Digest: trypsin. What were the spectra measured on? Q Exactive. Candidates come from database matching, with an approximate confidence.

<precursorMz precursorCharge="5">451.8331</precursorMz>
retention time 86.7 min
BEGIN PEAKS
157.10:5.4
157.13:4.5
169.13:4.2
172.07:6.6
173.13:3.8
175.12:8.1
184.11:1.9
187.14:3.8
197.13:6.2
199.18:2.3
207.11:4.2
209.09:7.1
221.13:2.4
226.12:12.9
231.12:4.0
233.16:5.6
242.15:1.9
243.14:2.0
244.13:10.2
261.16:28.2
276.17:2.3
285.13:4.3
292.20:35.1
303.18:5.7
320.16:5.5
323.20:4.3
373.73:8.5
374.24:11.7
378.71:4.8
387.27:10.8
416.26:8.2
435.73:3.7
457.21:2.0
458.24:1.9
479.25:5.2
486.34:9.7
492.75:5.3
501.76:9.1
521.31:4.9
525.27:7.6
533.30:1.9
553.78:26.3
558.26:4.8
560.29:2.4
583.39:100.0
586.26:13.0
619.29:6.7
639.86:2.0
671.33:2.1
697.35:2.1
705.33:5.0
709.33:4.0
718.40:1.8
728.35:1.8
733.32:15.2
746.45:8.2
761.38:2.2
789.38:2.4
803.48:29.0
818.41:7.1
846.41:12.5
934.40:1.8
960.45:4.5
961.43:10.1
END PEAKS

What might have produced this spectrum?
#1 FKHFIQGGSFGNREEFINK (99%)

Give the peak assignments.
243.14 (y2-H2O+); 244.13 (y2-NH3+); 261.16 (y2+); 276.17 (b2+); 374.24 (y3+); 457.21 (internal GNRE); 458.24 (b8++); 492.75 (b9-H2O++); 501.76 (b9++); 521.31 (y4+); 525.27 (y8++); 553.78 (y9++); 560.29 (b4+); 761.38 (y6-H2O+)

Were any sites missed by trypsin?
n = 2; after K2 and R13.

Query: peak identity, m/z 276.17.
The m/z 276.17 peak is b2+, meaning the first 2 residues (FK), charge 1+.

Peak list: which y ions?
y2, y3, y4, y8 and y9.